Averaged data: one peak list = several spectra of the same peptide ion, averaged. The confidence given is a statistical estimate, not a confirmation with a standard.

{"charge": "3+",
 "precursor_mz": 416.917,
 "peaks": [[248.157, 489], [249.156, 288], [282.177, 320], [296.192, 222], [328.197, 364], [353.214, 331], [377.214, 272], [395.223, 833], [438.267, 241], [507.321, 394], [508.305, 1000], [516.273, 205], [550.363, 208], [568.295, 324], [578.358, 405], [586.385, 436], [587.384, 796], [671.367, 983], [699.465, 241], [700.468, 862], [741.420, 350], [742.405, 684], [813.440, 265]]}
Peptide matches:
* PKPLAAYLFTK: confident
Mods: none
Elemental formula: C62H97N13O14
Share of listed intensity explained: 64%
Bonds covered: 6 of 10
Interpreted peaks:
- 248.16: y(2)
- 282.18: internal PLA
- 353.21: internal PLAA
- 377.21: y(3)-H2O
- 395.22: y(3)
- 507.32: b(5)
- 508.31: y(4)
- 516.27: internal PLAAY
- 550.36: a(6)
- 578.36: b(6)
- 671.37: y(5)
- 741.42: b(7)
- 742.41: y(6)
- 813.44: y(7)

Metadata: Material from Zea mays was analysed. Fragmentation: CID.